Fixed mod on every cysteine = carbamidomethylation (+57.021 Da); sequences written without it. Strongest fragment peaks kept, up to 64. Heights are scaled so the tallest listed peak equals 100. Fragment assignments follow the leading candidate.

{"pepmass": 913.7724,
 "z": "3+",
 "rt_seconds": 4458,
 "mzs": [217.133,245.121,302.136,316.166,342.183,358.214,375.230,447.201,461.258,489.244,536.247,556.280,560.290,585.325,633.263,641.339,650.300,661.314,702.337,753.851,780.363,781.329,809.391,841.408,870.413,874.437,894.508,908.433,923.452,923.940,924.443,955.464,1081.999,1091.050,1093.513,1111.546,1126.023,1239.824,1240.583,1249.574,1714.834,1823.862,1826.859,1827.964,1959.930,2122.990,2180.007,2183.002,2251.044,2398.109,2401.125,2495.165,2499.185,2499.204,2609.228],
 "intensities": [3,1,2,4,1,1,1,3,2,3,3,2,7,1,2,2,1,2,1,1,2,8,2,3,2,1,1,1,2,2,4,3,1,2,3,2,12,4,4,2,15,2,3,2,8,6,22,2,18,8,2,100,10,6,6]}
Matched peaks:
375.230: y3
641.339: y5
841.408: y7
955.464: y8
1111.546: y10
556.280: y10(2+)
1240.583: y11
702.337: y12(2+)
809.391: y14(2+)
1714.834: y15
923.452: y16(2+)
1959.930: y17
2122.990: y18
2180.007: y19
2251.044: y20
1126.023: y20(2+)
2398.109: y21
2495.165: y22
342.183: b3
489.244: b4
560.290: b5
780.363: b7
358.214: y3-17
1081.999: y19-17(2+)
217.133: a2
461.258: a4
316.166: int. PFA
536.247: int. PFAGY
661.314: int. PITYEG
Likeliest peptide: MLPFAGYNMPITYEGVNAEHETVR, very high, 99%
PTMs: none
Monoisotopic mass: 2738.2833 Da
Precursor error: +4.4 ppm
Backbone bonds with an ion: 16 of 23
Source protein: Aminomethyltransferase (gcvT, A0A1M7BDJ6)

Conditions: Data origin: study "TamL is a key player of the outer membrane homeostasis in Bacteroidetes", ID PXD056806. organism=Flavobacterium johnsoniae. Sample conditions: medium: CYE medium. The proteins were cleaved with trypsin. Data were collected on timsTOF Pro.